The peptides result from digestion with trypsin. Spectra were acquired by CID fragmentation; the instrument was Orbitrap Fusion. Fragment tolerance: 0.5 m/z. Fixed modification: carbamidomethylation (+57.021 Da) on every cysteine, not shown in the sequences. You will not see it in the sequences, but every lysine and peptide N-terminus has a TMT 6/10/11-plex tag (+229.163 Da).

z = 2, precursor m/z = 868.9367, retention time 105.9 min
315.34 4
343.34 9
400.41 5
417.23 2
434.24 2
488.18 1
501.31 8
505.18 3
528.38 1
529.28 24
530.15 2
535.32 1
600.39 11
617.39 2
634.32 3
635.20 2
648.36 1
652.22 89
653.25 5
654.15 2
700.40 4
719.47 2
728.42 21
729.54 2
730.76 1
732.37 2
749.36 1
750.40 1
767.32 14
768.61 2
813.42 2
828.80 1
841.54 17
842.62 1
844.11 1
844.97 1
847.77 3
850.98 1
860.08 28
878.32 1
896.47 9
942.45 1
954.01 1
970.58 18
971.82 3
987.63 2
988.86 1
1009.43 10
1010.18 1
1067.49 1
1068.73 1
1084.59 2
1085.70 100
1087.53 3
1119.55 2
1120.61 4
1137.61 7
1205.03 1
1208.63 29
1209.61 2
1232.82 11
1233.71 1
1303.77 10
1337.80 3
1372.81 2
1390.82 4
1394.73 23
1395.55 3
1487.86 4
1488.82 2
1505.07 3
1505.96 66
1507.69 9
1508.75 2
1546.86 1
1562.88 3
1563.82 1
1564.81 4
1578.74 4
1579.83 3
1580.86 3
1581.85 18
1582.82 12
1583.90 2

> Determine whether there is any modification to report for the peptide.
No, there is none to report.

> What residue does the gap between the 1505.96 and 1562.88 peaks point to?
The match is glycine (G): gap 56.92, residue mass 57.02.

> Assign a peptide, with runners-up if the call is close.
LGEAQIEDFASDGR
Reliability: 0.99

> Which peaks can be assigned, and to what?
- 434.24: y(4)
- 652.22: y(6)
- 767.32: y(7)
- 896.47: y(8)
- 1009.43: y(9)
- 1137.61: y(10)
- 1208.63: y(11)
- 1337.80: y(12)
- 1394.73: y(13)
- 343.34: b(1)
- 400.41: b(2)
- 529.28: b(3)
- 600.39: b(4)
- 728.42: b(5)
- 841.54: b(6)
- 970.58: b(7)
- 1085.70: b(8)
- 1232.82: b(9)
- 1303.77: b(10)
- 1390.82: b(11)
- 1505.96: b(12)
- 1562.88: b(13)
- 634.32: y(6)-H2O
- 1119.55: y(10)-H2O
- 1120.61: y(10)-NH3
- 1487.86: b(12)-H2O
- 315.34: a(1)
- 501.31: a(3)
- 700.40: a(5)
- 860.08: p-H2O(2+)
- 530.15: b(3)+i
- 653.25: y(6)+i
- 729.54: b(5)+i
- 842.62: b(6)+i
- 1209.61: y(11)+i
- 1233.71: b(9)+i
- 1395.55: y(13)+i
- 1563.82: b(13)+i

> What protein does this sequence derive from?
Narbonolide/10-deoxymethynolide synthase PikA1 (PAPYR_8948, A0ABQ8U9J5), residues 3341 to 3354.

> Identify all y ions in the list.
y4, y6, y7, y8, y9, y10, y11, y12 and y13.

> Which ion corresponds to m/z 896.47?
What appears at m/z 896.47 is y(8), namely the last 8 residues (EDFASDGR), charge 1+.

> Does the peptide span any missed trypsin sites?
None.